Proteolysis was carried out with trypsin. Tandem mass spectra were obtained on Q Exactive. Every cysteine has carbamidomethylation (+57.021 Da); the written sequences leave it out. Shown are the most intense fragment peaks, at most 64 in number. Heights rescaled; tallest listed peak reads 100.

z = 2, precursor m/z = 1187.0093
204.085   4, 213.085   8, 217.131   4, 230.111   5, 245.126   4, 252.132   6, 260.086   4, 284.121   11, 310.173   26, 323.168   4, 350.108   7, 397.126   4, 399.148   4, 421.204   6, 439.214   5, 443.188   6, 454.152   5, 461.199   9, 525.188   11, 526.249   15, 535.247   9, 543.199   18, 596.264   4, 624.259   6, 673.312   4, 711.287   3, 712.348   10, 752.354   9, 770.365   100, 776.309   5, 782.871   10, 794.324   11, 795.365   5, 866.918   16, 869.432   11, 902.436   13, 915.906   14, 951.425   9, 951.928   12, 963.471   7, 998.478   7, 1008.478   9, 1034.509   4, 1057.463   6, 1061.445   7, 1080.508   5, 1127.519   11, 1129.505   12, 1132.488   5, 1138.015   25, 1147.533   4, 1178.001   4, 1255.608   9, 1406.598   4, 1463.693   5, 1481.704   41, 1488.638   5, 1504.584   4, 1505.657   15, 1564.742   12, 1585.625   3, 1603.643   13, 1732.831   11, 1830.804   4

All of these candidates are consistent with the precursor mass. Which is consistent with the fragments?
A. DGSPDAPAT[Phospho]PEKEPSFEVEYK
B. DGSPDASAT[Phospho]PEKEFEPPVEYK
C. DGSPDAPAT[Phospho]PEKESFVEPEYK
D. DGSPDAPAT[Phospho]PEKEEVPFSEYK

DGSPDAPAT[Phospho]PEKEEVPFSEYK, choice D.

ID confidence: almost certain
Peaks accounted for:
y2+: 310.173
y3+: 439.214
y4+: 526.249
y5+: 673.312
y6+: 770.365
y7+: 869.432
y8+: 998.478
y9+: 1127.519
y10+: 1255.608
y12+: 1481.704
y15+: 1830.804
y15++: 915.906
y16++: 951.425
y18++: 1057.463
b3+: 260.086
b6+: 543.199
b8+: 711.287
b14+: 1504.584
b15+: 1603.643
y3-H2O+: 421.204
y6-H2O+: 752.354
y12-H2O+: 1463.693
y13-H3PO4+: 1564.742
y13-H3PO4++: 782.871
y15-H3PO4+: 1732.831
y15-H3PO4++: 866.918
y16-H3PO4++: 902.436
y18-H3PO4++: 1008.478
y20-H3PO4++: 1080.508
b5-H2O+: 454.152
b6-H2O+: 525.188
b9-H3PO4+: 794.324
b14-H3PO4+: 1406.598
b15-H3PO4+: 1505.657
b15-H2O+: 1585.625
parent-H3PO4++: 1138.015
parent-H2O++: 1178.001
int(PD): 213.085
int(PF-CO): 217.131
int(PF): 245.126
int(PDA): 284.121
int(PAT[Phospho]): 350.108
int(PFSE): 461.199
int(PFSEY): 624.259
int(PEKEEV): 712.348
y16++ isotope: 951.928